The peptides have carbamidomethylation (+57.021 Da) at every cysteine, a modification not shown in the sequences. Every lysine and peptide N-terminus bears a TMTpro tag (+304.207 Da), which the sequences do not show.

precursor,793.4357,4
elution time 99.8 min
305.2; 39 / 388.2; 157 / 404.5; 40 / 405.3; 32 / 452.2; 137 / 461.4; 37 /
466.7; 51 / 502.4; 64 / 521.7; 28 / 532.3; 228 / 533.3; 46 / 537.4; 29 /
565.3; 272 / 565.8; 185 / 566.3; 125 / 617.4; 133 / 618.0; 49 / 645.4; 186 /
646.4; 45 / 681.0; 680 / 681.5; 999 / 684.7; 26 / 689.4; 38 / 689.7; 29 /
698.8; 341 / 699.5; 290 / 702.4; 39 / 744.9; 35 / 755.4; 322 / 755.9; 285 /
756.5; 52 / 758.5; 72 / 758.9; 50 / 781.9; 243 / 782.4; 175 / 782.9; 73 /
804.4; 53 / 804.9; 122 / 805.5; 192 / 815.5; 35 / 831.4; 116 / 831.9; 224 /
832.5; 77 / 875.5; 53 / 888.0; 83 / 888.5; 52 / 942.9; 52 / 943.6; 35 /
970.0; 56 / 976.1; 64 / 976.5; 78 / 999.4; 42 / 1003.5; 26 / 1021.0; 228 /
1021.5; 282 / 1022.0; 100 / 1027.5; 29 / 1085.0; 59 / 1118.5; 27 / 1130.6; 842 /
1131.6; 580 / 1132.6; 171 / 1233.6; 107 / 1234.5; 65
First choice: VDGLDAGADDYLVKPFALDELVAR
Match probability: 0.99
Next best: none found
Matched intensity: 40%
Bonds covered: 13 of 23
Protein: Tricarboxylate transport transcriptional regulator TctD (KY5_5541c, A0A291QFS0)
Residues: 108-131
Residues whose order the peaks leave open: D2-L4, G7-A8, P15-A17, D19-R24
Assignments:
404.5,b1
565.8,y10^2+
617.4,b10^2+
689.4,b4
698.8,b11^2+
702.4,y6
755.4,b12^2+
781.9,y11^2+
804.4,b5
804.9,b13^2+
815.5,y7
831.9,y12^2+
875.5,b6
888.0,y13^2+
1003.5,b8
1021.5,b14^2+
1118.5,b9
1130.6,y10
1131.6,y10 iso1
1233.6,b10
1234.5,b10 iso1

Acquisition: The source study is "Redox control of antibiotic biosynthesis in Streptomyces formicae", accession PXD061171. Species sampled: Streptomyces formicae. Sample conditions: material: whole-cell biomass; medium: SFM agar; time: 5 days growth. Protease for the digest: trypsin. For these measurements the instrument was Orbitrap Eclipse and fragmentation was done by CID. Fragments were measured at unit resolution, so match them within 0.5 m/z.